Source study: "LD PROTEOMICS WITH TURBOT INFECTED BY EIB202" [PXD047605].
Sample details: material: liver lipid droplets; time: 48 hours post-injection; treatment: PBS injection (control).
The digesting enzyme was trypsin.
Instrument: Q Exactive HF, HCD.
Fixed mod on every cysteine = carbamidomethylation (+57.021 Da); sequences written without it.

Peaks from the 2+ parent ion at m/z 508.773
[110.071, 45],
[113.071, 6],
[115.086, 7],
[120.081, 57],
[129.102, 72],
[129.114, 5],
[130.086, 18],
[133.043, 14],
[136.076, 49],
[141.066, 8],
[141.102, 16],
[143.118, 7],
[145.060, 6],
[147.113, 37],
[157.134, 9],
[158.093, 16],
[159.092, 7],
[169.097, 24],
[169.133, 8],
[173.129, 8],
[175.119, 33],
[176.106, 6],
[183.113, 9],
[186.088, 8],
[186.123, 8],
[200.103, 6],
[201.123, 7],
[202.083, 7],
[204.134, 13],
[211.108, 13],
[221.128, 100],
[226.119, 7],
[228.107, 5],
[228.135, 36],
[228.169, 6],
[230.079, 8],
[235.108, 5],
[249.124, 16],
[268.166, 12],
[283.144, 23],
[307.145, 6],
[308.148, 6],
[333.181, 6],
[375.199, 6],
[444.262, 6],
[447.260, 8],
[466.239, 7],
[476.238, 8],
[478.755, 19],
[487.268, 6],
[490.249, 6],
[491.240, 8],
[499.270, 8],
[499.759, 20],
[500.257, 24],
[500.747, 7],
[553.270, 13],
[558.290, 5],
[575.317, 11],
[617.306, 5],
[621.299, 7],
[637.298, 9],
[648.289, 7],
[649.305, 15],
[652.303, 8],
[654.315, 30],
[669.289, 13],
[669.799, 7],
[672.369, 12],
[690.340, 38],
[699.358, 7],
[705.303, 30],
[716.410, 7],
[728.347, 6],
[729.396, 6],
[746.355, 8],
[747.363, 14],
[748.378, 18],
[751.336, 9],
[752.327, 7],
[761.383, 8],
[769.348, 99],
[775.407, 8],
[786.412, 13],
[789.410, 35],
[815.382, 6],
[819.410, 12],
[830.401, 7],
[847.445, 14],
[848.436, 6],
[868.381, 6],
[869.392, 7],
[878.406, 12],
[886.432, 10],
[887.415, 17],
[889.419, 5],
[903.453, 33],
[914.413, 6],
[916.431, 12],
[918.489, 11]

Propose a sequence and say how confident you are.
INVDQSGVGK
P(correct): 0.99

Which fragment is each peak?
- y1-H2O, 129.102
- y7, 690.340
- y1, 147.113
- b2, 228.135
- y8, 789.410
- y9, 903.453
- precursor-NH3++, 500.257
- y1-NH3, 130.086
- y2, 204.134
- b2-NH3, 211.108
- y6, 575.317
- y9-NH3, 886.432
- y2-H2O, 186.123
- y5, 447.260
- y6-NH3, 558.290

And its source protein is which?
protein-glutamine gamma-glutamyltransferase (tgm2l, A0A8D3AMK6), residues 421 to 430 (not unique: other genes encoding it, 2).